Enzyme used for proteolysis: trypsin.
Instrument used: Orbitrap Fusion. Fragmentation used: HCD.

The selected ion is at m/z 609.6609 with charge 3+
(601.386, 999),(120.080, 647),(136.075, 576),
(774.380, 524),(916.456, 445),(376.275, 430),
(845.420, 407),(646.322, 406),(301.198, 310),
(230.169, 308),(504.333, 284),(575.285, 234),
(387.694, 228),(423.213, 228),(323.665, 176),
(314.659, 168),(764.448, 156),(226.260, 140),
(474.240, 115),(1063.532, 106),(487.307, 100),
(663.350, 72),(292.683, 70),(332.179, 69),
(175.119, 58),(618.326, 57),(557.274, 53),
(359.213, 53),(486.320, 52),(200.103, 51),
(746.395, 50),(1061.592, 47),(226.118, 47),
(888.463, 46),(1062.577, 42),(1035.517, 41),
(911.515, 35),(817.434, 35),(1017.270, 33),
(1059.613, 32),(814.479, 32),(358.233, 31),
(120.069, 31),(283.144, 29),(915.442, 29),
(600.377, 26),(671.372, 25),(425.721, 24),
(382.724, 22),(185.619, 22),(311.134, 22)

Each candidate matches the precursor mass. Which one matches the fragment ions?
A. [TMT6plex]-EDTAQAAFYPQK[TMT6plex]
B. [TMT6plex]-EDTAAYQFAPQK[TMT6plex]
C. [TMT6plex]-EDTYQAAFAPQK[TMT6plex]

[TMT6plex]-EDTAQAAFYPQK[TMT6plex] (A). b and y ions matched to peaks: 15 for A, 8 for B and 7 for C.

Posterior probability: 99%
Explained peaks: imm. F (120.080), imm. Y (136.075), internal-AQ (200.103), internal-PQ (226.118), cleaved tag (230.169), y3-NH3++ (292.683), y3++ (301.198), b1 (359.213), y1 (376.275), y4++ (382.724), b2 (474.240), y2-H2O (486.320), y2-NH3 (487.307), y2 (504.333), b3-H2O (557.274), b3 (575.285), y3 (601.386), y9-NH3++ (618.326), b4 (646.322), y4 (764.448), b5 (774.380), b6 (845.420), a7 (888.463), y5 (911.515), b7 (916.456), b8 (1063.532)